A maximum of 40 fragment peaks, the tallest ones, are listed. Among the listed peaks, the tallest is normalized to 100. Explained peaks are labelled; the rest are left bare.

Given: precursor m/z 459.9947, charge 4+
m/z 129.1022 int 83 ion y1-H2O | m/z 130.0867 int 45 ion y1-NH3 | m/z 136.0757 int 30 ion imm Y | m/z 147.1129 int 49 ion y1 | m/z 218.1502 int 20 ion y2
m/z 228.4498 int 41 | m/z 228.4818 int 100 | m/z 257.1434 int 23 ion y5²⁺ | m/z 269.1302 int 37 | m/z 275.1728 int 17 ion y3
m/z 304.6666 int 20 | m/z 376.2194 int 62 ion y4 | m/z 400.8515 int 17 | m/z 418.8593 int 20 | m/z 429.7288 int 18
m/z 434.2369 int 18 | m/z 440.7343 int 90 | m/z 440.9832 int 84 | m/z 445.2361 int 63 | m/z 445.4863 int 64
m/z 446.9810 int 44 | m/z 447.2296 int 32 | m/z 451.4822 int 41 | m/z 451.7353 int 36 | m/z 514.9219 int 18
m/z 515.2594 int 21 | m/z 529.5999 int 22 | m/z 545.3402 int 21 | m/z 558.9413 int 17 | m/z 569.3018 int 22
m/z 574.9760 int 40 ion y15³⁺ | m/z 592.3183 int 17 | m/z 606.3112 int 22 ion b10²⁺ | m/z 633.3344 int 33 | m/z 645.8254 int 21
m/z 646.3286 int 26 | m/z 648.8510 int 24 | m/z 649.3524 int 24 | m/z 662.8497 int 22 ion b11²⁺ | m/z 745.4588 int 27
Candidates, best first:
1) NGYNLRRHEAIHTGAK (confidence 0.90)
Formula: C78H125N29O23
Precursor error: -0.3 ppm
Explained intensity: 29%
Cleavages seen: 7 of 15
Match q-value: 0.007
Source protein: Myc-associated zinc finger protein (MAZ, P56270)
Position in protein: 201-216

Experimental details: The analysed material came from Homo sapiens. The protein sample was treated with trypsin for digestion. Instrument = Orbitrap Exploris 480; fragmentation = HCD.